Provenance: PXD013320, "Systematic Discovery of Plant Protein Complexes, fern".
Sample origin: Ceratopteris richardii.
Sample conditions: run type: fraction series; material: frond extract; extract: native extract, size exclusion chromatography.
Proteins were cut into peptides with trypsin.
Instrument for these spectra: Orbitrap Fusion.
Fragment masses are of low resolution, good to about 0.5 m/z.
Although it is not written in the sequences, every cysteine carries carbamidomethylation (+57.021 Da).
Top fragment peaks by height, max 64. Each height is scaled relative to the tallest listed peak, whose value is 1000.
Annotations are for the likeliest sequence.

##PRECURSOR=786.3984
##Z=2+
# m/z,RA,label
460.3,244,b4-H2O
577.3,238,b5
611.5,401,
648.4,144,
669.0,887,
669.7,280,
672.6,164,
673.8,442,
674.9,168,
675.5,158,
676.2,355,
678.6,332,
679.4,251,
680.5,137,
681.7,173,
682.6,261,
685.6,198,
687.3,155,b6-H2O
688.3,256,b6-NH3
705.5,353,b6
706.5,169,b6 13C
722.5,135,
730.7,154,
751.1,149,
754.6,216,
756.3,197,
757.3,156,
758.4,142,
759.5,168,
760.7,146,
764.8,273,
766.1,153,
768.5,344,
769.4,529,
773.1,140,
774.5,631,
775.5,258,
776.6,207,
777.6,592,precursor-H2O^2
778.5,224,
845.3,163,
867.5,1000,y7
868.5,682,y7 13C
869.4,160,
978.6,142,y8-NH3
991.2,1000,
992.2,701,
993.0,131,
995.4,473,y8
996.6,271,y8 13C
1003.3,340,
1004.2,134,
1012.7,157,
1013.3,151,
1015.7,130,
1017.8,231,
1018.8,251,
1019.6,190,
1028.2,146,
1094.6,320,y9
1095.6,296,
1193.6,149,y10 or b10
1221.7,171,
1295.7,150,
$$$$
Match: NYTVVQPPFFMTK
Est. probability: 0.90
Chemical formula: C75H110N16O19S
Share of listed intensity explained: 28%
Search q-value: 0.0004
Protein: serine--tRNA ligase (KP509_02G103200, A0A8T2VCU7)
Organism: Ceratopteris richardii
Order not fixed by the main ion series: N1-V4, P7-K13